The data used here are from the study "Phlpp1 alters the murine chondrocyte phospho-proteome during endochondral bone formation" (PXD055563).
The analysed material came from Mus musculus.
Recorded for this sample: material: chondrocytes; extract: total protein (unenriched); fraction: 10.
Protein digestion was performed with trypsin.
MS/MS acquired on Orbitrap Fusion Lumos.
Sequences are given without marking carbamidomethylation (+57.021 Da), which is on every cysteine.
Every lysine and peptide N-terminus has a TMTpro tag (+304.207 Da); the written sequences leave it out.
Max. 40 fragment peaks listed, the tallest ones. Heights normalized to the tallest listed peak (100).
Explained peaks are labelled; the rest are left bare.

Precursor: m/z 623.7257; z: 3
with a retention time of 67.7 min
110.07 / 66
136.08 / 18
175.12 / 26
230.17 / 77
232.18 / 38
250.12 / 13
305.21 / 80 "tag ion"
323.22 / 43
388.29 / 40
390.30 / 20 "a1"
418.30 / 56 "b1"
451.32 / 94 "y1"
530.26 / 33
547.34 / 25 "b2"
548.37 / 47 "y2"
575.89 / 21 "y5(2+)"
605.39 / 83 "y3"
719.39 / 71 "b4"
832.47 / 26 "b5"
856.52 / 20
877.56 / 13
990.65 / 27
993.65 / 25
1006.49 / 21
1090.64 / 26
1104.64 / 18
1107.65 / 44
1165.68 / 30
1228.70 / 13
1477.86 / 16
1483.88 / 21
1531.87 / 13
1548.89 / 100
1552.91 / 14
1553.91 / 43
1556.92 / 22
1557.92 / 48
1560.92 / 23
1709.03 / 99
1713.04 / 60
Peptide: LEGDLKGPK, probability 99%
Modified residues: only the fixed ones; Precursor error: -0.0 ppm; Bond coverage: 7 of 8; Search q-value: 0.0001; From protein: AHNAK nucleoprotein (Ahnak, E9Q616); Taxon: Mus musculus; Measured neutral mass: 1868.155 Da